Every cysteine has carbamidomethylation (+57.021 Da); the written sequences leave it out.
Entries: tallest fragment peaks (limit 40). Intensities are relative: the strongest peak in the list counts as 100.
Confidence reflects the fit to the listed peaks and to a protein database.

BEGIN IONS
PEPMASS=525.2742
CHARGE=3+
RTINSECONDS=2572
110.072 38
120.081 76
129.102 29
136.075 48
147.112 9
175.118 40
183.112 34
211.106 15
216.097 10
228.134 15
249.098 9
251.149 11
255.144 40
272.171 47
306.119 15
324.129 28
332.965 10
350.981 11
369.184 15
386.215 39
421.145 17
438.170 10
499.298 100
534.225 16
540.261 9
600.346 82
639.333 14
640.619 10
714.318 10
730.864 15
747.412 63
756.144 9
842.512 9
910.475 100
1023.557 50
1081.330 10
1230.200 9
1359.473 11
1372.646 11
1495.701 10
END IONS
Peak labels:
175.12	y1 +R
272.17	y2 +P
386.22	y3 +N
499.30	y4 +L
600.35	y5 +T
747.41	y6 +F
910.48	y7 +Y
1023.56	y8 +L
730.86	y12²⁺
228.13	b2 +LN
255.14	y2-NH3
369.18	y3-NH3
211.11	b2-NH3
534.23	b5-NH3
251.15	internal HL
306.12	internal GEH-H2O
324.13	internal GEH
438.17	internal NGEH
110.07	imm(H)
120.08	imm(F)
136.08	imm(Y)
Suggested sequence: LNGEHLYFTLNPR
Confidence: 0.99
Theoretical neutral mass: 1572.8049 Da; Share of listed intensity explained: 78%; Protein match: Butyrophilin-like protein 8 (BTNL8, Q6UX41); Residues: 382-394; Neutral mass: 1572.801 Da

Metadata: Organism of origin: Homo sapiens. Digestion of the proteins employed trypsin. Spectra were acquired by HCD fragmentation.